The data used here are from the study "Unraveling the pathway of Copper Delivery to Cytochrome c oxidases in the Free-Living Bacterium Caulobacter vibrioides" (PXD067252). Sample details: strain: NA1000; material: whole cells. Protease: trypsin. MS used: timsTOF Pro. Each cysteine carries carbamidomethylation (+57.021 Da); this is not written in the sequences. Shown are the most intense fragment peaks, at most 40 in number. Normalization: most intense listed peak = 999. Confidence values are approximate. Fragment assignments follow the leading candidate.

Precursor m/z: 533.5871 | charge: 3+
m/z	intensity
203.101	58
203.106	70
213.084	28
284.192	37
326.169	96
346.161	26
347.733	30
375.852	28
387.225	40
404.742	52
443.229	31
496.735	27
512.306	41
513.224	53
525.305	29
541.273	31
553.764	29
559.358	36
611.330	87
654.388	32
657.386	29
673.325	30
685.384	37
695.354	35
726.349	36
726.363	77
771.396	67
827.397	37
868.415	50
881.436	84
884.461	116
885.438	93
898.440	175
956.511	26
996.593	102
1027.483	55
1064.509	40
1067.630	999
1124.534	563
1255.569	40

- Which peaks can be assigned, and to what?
  611.330  y5
726.349  y6 +D
827.397  y7 +T
898.440  y8 +A
1027.483  y9 +E
1124.534  y10 +P
1255.569  y11 +M
553.764  y10-H2O++
326.169  b3-H2O

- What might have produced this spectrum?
  1. LTEMPEATDAVHER 99%

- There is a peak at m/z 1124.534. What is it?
  The ion observed at m/z 1124.534 is y10. It represents the last 10 residues (PEATDAVHER), charge 1+.